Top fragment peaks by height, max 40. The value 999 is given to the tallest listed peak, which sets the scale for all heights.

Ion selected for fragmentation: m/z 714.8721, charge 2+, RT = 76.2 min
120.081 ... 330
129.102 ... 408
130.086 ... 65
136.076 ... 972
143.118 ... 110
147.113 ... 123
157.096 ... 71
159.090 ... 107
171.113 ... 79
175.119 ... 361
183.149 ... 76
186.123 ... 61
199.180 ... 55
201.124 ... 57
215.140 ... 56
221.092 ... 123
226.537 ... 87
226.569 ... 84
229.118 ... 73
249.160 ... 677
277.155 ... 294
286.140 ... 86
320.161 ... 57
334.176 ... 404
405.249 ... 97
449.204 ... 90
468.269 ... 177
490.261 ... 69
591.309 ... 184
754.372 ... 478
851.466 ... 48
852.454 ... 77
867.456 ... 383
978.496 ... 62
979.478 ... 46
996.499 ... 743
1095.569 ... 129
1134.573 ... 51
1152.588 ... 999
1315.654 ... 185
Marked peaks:
mz,ion
175.119,y1
490.261,y4
591.309,y5
754.372,y6
867.456,y7
996.499,y8
1095.569,y9
1152.588,y10
1315.654,y11
277.155,b2
334.176,b3
978.496,y8-H2O
979.478,y8-NH3
1134.573,y10-H2O
249.160,a2
129.102,GV-CO internal
157.096,GV internal
201.124,LS internal
215.140,TL internal
221.092,YG internal
229.118,VE internal
286.140,GVE internal
320.161,YGV internal
449.204,YGVE internal
136.076,Imm-Y
Possible identities:
- IYGVEIYTLSDR [0.99]
Formula: C65H101N15O21
Cleavages seen: 9 of 11
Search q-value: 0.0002
Source protein: Type II secretory pathway, component PulD (Ferpe_1676, H9UDZ1)
Protein's organism: Fervidobacterium pennivorans
Neutral mass: 1427.730 Da

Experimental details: Material from Fervidobacterium pennivorans DSM 9078 was analysed. Cleaved with trypsin. Recorded on Orbitrap Exploris 480.